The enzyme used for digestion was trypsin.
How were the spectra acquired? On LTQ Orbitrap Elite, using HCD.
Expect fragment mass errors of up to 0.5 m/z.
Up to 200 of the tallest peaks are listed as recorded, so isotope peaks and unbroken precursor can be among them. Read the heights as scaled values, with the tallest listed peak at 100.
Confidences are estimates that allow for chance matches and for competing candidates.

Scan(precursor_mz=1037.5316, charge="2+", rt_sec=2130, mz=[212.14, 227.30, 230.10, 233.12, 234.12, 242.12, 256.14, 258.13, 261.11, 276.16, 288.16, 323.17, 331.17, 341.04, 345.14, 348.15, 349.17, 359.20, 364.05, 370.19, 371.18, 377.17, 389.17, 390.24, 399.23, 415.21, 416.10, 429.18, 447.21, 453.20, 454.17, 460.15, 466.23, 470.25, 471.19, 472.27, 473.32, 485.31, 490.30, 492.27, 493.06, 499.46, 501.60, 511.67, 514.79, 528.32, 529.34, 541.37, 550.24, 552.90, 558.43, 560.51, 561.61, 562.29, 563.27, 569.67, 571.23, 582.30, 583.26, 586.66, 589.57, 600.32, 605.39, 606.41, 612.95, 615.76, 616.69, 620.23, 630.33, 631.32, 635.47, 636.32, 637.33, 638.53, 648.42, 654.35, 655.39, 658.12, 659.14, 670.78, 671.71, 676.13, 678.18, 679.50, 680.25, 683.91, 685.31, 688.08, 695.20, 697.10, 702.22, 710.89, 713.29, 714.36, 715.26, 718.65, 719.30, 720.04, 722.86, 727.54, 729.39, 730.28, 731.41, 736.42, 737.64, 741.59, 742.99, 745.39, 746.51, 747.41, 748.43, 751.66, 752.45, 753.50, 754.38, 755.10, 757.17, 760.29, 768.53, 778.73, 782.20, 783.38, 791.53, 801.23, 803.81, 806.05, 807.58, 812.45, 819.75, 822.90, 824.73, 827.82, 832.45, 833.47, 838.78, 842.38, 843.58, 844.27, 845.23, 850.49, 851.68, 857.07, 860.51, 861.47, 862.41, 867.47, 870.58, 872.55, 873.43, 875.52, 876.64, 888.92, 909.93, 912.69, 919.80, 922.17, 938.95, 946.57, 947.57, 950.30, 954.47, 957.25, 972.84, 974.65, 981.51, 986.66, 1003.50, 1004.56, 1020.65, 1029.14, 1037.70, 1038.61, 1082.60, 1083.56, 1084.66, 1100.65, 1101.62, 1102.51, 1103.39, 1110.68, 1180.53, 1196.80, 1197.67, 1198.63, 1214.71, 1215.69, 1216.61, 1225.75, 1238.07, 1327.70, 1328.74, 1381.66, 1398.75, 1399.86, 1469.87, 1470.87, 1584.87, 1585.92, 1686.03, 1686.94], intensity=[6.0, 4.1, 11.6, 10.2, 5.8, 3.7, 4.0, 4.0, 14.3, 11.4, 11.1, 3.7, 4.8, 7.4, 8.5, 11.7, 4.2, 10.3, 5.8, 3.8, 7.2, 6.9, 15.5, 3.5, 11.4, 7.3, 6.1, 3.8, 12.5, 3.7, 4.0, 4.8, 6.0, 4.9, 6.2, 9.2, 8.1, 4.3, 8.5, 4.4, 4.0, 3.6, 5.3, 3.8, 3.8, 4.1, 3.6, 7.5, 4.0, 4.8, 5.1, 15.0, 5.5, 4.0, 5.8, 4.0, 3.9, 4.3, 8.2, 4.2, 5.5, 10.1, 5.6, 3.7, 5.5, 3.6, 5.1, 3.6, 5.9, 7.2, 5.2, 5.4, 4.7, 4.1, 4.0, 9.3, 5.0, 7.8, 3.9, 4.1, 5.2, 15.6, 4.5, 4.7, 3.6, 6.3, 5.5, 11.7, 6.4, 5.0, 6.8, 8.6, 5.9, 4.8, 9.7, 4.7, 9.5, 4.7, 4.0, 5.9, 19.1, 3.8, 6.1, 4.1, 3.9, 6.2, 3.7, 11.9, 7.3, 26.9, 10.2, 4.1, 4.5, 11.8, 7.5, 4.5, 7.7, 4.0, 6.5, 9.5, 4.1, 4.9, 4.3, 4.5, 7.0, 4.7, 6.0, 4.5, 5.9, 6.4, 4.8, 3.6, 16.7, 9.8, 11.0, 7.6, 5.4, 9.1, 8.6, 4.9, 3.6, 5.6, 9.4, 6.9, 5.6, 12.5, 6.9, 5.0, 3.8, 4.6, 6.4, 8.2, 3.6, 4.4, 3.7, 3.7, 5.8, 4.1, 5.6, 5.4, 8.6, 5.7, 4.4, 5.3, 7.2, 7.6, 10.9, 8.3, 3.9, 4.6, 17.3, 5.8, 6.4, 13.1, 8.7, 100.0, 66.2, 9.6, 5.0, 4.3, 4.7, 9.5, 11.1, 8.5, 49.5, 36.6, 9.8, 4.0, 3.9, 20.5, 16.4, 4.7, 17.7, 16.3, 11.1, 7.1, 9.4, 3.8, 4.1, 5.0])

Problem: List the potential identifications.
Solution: LFQTDAAINPGNSGGALVNSK (prob. 99%)

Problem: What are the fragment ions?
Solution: 234.12 y2, 348.15 y3, 447.21 y4, 631.32 y6, 745.39 y8, 832.45 y9, 1003.50 y11, 1100.65 y12, 1214.71 y13, 1327.70 y14, 1398.75 y15, 1469.87 y16, 1584.87 y17, 261.11 b2, 389.17 b3, 490.30 b4, 747.41 b7, 860.51 b8, 331.17 y3-NH3, 429.18 y4-H2O, 1083.56 y12-NH3, 1381.66 y15-NH3, 371.18 b3-H2O, 472.27 b4-H2O, 729.39 b7-H2O, 842.38 b8-H2O, 233.12 a2, 648.42 a6, 719.30 a7, 390.24 b3 13C, 746.51 y8 13C, 748.43 b7 13C, 833.47 y9 13C, 843.58 b8-H2O 13C, 1004.56 y11 13C, 1084.66 y12-NH3 13C, 1101.62 y12 13C, 1215.69 y13 13C, 1328.74 y14 13C, 1399.86 y15 13C, 1470.87 y16 13C, 1585.92 y17 13C

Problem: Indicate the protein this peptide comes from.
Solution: Peptidase S1 and S6 chymotrypsin/Hap (Ccel_2990, B8I8V2, Ruminiclostridium cellulolyticum), residues 269 to 289.

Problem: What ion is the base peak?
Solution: Ion: y12. m/z: 1100.65. Corresponds to the last 12 residues (PGNSGGALVNSK), charge 1+.